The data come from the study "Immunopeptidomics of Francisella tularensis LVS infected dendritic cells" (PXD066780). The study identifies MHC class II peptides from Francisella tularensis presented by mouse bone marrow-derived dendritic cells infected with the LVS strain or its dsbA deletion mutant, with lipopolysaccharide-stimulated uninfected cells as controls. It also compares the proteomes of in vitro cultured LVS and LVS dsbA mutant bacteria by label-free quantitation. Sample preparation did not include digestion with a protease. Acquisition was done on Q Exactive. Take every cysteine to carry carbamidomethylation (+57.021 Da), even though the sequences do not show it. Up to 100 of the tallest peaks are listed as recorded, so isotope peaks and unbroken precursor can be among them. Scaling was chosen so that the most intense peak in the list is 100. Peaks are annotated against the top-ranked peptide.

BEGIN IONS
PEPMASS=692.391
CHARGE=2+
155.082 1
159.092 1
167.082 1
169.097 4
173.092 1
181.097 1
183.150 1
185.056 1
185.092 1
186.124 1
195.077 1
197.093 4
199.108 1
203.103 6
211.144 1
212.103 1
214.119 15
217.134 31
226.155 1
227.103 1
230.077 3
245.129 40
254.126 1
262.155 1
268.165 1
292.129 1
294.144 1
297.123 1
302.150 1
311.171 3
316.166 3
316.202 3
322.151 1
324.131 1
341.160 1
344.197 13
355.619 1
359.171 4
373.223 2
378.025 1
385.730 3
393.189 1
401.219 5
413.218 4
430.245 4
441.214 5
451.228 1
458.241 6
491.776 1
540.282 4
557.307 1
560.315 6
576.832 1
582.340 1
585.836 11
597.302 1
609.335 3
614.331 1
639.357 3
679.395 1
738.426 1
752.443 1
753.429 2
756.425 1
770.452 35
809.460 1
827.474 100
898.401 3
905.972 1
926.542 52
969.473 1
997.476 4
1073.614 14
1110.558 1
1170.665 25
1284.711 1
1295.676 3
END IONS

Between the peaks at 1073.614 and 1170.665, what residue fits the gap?
Observed difference: 97.051. Matching residue: proline (P). Residue mass: 97.053.

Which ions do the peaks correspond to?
{"560.315": "y5+", "770.452": "y7+ +PL", "385.730": "y7++", "827.474": "y8+ +G", "926.542": "y9+ +V", "1073.614": "y10+ +F", "1170.665": "y11+ +P", "585.836": "y11++", "1284.711": "y12+ +N", "214.119": "b2+ +VN", "311.171": "b3+ +P", "458.241": "b4+ +F", "557.307": "b5+ +V", "614.331": "b6+ +G", "752.443": "y7-H2O+", "753.429": "y7-NH3+", "809.460": "y8-H2O+", "576.832": "y11-H2O++", "197.093": "b2-NH3+", "294.144": "b3-NH3+", "441.214": "b4-NH3+", "540.282": "b5-NH3+", "597.302": "b6-NH3+", "186.124": "a2+", "430.245": "a4+", "155.082": "internal GP", "183.150": "internal PL-CO", "211.144": "internal PL", "212.103": "internal NP", "217.134": "internal PF-CO", "245.129": "internal PF", "268.165": "internal GPL", "344.197": "internal PFV", "359.171": "internal NPF", "401.219": "internal PFVG", "582.340": "internal PLTNR"}

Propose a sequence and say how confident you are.
1. VNPFVGPLTNRIG: near certain, 99%

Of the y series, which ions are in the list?
y5, y7, y8, y9, y10, y11 and y12.